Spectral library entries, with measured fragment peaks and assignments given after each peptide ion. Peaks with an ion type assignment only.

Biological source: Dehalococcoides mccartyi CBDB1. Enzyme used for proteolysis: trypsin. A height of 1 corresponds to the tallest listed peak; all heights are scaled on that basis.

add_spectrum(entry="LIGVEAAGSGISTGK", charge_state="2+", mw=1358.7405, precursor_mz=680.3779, productMz=[129.102, 147.113, 157.097, 199.181, 204.134, 227.176, 229.119, 270.182, 284.197, 286.140, 305.182, 355.271, 357.177, 383.265, 392.215, 399.225, 480.247, 484.312, 489.252, 505.300, 512.310, 555.354, 562.319, 583.346, 623.836, 649.351, 654.381, 671.373, 688.367, 706.374, 777.411, 848.448, 959.486, 960.472, 977.491, 1076.557, 1115.571, 1133.581], height=[0.06, 0.02, 0.04, 0.69, 0.03, 0.29, 0.03, 0.05, 0.30, 0.02, 0.05, 0.27, 0.03, 0.11, 0.16, 0.07, 0.02, 0.04, 0.03, 0.02, 0.06, 0.04, 0.07, 0.05, 0.05, 0.09, 0.04, 0.06, 0.02, 0.54, 0.39, 0.51, 0.07, 0.03, 0.95, 0.10, 0.03, 1.00], label=["y1-H2O+", "y1+", "internal GV", "a2+", "y2+", "b2+", "internal VE", "internal IGV", "b3+", "internal GVE", "y3+", "a4+", "internal GVEA", "b4+", "y4+", "internal IGVE", "y11-H2O++", "a5+", "y11++", "y5+", "b5+", "a6+", "y6+", "b6+", "y14++", "y7+", "b7+", "p-H2O++", "y8-H2O+", "y8+", "y9+", "y10+", "y11-H2O+", "y11-NH3+", "y11+", "y12+", "y13-H2O+", "y13+"])
Estimated confidence: 0.99

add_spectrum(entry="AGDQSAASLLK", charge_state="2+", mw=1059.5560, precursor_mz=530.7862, productMz=[130.087, 159.077, 173.056, 216.098, 226.083, 244.093, 260.197, 272.161, 301.115, 331.125, 344.157, 355.125, 372.152, 373.282, 400.238, 409.243, 441.174, 442.156, 457.751, 458.244, 459.184, 460.314, 466.757, 486.262, 486.757, 495.267, 512.211, 521.781, 602.388, 671.413, 689.421, 783.365, 799.471, 800.453, 817.479, 915.479, 932.506, 972.503, 989.528], height=[0.06, 0.08, 0.04, 0.02, 0.03, 0.37, 0.13, 0.03, 0.06, 0.02, 0.03, 0.02, 0.11, 0.06, 0.14, 0.06, 0.04, 0.03, 0.05, 0.12, 0.06, 0.18, 0.04, 0.04, 0.05, 0.03, 0.03, 0.12, 0.44, 0.03, 1.00, 0.02, 0.04, 0.19, 0.19, 0.04, 0.13, 0.05, 0.13], label=["y1-NH3+", "internal SA", "internal GD", "a3+", "b3-H2O+", "b3+", "y2+", "internal ASL", "internal GDQ", "internal DQS", "a4+", "b4-NH3+", "b4+", "y3+", "y8-H2O++", "y8++", "b5-H2O+", "b5-NH3+", "y9-H2O++", "y9-NH3++", "b5+", "y4+", "y9++", "y10-H2O++", "y10-NH3++", "y10++", "b6-H2O+", "p-H2O++", "y6+", "y7-H2O+", "y7+", "b9-H2O+", "y8-H2O+", "y8-NH3+", "y8+", "y9-NH3+", "y9+", "y10-NH3+", "y10+"])
Estimated confidence: 0.99

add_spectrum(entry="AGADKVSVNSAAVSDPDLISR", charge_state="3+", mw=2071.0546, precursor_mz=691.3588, productMz=[173.128, 201.124, 262.150, 350.704, 443.226, 456.233, 465.238, 488.320, 491.753, 500.755, 536.275, 542.294, 603.352, 629.326, 683.377, 700.400, 728.395, 815.426, 902.458, 911.457, 982.497, 1000.506, 1001.524, 1054.525, 1071.540, 1072.554], height=[0.15, 0.05, 0.08, 0.16, 0.07, 0.24, 0.17, 0.05, 0.26, 0.19, 0.22, 0.08, 0.05, 0.14, 0.06, 0.94, 0.08, 0.32, 1.00, 0.07, 0.05, 0.10, 0.41, 0.06, 0.35, 0.41], label=["internal IS-CO", "internal IS", "y2+", "y6++", "b5+", "b10-H2O++", "b10++", "y4+", "b11-H2O++", "b11++", "b12++", "b6+", "y5+", "b7+", "y6-NH3+", "y6+", "b8+", "y7+", "y8+", "b10-H2O+", "b11-H2O+", "b11+", "y9+", "b12-NH3+", "b12+", "y10+"])
Estimated confidence: 0.99